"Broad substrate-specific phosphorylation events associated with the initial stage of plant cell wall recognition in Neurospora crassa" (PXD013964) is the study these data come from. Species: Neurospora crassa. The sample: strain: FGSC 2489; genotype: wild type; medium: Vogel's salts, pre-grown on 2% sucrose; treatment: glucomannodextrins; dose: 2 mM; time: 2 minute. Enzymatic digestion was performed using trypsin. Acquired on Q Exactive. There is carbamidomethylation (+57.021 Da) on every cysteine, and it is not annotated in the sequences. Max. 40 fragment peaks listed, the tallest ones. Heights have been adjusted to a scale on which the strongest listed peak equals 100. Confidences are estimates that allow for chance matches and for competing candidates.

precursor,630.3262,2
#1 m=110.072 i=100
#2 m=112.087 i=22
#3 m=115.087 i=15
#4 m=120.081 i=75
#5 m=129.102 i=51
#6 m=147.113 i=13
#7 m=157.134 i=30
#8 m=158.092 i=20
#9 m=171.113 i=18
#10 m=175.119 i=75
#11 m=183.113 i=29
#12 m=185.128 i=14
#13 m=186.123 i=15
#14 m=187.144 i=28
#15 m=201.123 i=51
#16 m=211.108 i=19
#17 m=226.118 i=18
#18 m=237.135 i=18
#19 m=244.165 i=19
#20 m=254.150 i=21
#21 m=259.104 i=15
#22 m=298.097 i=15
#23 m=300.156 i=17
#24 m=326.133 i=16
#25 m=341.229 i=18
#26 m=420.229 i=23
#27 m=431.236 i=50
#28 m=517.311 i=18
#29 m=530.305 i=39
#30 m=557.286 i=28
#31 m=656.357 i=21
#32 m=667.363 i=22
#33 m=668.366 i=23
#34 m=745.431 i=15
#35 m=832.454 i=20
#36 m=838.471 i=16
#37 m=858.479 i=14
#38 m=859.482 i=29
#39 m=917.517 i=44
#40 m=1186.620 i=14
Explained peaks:
- y1, 147.113
- y3, 420.229
- y4, 557.286
- y5, 656.357
- y1-H2O, 129.102
- b2-H2O, 211.108
- b3-H2O, 326.133
- a2, 201.123
- imm H, 110.072
- imm F, 120.081
Peptide candidates: {"EVDFIVHCLK": "90%"}
Modified residues: only the fixed ones | Chemical formula: C57H90N14O16S | Monoisotopic mass: 1258.6380 Da | Mass error: -0.1 ppm | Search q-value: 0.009 | Protein match: Porphobilinogen deaminase (pda-1, Q6MW51) | Order not fixed by the main ion series: E1-I5, C8-L9